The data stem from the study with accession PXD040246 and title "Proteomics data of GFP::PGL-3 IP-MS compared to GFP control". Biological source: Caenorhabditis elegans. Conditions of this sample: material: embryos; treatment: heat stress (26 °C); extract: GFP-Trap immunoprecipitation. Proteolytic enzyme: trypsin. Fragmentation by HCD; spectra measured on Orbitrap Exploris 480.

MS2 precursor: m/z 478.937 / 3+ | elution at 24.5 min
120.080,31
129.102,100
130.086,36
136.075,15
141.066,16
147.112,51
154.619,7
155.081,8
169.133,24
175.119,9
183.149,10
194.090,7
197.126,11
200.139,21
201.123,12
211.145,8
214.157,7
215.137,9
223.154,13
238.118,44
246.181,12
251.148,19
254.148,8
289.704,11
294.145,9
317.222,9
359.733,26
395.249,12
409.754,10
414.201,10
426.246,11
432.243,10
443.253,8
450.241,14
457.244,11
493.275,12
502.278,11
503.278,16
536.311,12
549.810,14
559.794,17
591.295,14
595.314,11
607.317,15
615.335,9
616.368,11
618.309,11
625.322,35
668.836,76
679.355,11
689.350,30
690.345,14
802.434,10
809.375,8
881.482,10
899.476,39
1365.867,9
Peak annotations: 147.11 [y1+ +K]; 246.18 [y2+ +V]; 317.22 [y3+ +A]; 432.24 [y4+ +D]; 503.28 [y5+ +A]; 618.31 [y6+ +D]; 689.35 [y7+ +A]; 802.43 [y8+ +L]; 899.48 [y9+ +P]; 450.24 [y9++]; 549.81 [y11++ +AK]; 141.07 [b2+ +T(-18.01)G]; 238.12 [b3+ +P]; 536.31 [b6+ +VAK]; 502.28 [b11++]; 559.79 [b12++ +D]; 595.31 [b13++ +A]; 129.10 [y1-H2O+]; 130.09 [y1-NH3+]; 881.48 [y9-H2O+]; 493.28 [b11-H2O++]; 254.15 [int. GPV]
Peptide call: T(-18.01)GPVAKPLADADAVK (highly likely)
Modifications: dehydration on T1 | Theoretical neutral mass: 1433.7878 Da | Matched intensity: 49% | Cleavages seen: 12 of 14 | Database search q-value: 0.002 | Protein match: Protein disulfide-isomerase 2 (pdi-2, Q17770) | Protein's organism: Caenorhabditis elegans | Neutral mass: 1433.789 Da